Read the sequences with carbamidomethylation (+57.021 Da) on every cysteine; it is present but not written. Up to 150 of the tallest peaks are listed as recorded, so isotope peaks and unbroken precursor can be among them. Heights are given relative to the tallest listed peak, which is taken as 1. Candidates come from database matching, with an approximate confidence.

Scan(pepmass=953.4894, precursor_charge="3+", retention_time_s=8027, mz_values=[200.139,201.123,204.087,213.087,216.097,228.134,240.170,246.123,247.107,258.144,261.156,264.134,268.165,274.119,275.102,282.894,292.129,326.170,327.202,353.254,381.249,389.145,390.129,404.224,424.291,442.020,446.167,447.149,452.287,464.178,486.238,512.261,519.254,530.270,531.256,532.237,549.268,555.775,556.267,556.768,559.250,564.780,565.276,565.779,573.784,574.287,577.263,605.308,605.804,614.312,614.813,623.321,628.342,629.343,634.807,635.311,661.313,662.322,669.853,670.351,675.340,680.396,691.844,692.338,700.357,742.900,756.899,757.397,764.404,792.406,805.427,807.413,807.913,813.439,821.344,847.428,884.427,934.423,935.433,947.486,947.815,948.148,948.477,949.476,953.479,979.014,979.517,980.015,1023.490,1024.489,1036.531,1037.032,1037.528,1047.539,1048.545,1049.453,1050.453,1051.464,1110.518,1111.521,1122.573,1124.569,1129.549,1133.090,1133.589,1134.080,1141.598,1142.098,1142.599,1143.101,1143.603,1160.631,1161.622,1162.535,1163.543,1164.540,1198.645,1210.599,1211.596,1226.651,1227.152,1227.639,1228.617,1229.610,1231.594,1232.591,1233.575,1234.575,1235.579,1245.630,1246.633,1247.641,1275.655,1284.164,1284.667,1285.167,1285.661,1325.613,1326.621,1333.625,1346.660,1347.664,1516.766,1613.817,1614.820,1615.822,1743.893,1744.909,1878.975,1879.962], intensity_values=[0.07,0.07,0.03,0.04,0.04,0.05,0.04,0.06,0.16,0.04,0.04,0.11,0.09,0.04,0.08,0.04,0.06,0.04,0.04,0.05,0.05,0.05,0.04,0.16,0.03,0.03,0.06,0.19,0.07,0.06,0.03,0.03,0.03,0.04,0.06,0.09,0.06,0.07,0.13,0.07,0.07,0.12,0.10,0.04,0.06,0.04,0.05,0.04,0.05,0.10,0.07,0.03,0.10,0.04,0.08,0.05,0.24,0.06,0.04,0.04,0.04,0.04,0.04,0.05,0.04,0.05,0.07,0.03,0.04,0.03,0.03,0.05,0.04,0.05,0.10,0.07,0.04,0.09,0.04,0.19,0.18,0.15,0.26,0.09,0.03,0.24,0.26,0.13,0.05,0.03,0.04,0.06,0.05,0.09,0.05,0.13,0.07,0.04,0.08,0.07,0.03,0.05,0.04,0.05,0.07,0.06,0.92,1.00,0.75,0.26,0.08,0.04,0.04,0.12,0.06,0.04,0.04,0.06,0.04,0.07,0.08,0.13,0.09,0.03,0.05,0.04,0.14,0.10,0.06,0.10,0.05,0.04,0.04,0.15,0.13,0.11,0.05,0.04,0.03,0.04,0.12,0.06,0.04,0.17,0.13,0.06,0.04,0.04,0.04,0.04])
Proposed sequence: QVASHAGLHSASVPGILALDLCPSDTNK - 99%
Mods: only the fixed ones
Formula: C122H200N36O41S
Mass error: +2.5 ppm
Bonds covered: 15 of 27
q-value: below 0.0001
Stretches of unproven order: Q1-V2, A3-L8, H9-A11, P23-T26, N27-K28
Labelled peaks:
948.477  p-H2O+++ 3rd isotope
661.313  y6+
947.486  p-H2O+++
947.815  p-H2O+++ isotope
1613.817  y15+
948.148  p-H2O+++ 2nd isotope
1233.575  y11+
1614.820  y15+ isotope
1049.453  y9+
1162.535  y10+
1346.660  y12+
564.780  b12-H2O++
821.344  y7+
614.312  b13-H2O++
1234.575  y11+ isotope
1245.630  b13+
268.165  PGI internal
934.423  y8+
452.287  PGILA internal
614.813  b13-H2O++ isotope
1050.453  y9+ isotope
756.899  b16++
200.139  a2+
662.322  y6+ isotope
1615.822  y15+ 2nd isotope
573.784  b12++
1347.664  y12+ isotope
1163.543  y10+ isotope
1235.579  y11+ 2nd isotope
1246.633  b13+ isotope
381.249  PGIL internal
807.413  y15++
228.134  b2+
1124.569  y22-NH3++
813.439  b17++
389.145  DLC internal
807.913  y15++ isotope
935.433  y8+ isotope
691.844  b15-NH3++
1051.464  y9+ 2nd isotope
1164.540  y10+ 2nd isotope
700.357  b15++
1247.641  b13+ 2nd isotope
530.270  b11++
764.404  b8+
274.119  y5-NH3++
574.287  b12++ isotope
258.144  VAS internal
1516.766  y14+
261.156  y2+
623.321  b13++
486.238  b10-NH3++
953.479  p+++
757.397  b16++ isotope

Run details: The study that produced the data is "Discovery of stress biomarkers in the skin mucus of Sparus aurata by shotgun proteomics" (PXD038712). Sample species: Sparus aurata. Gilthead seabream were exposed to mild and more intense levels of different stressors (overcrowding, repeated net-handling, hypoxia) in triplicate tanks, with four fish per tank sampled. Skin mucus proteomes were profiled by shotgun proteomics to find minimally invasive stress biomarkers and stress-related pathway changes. Experimental condition: material: skin mucus; treatment: hypoxia. Enzyme used for proteolysis: trypsin. These spectra were measured on Q Exactive.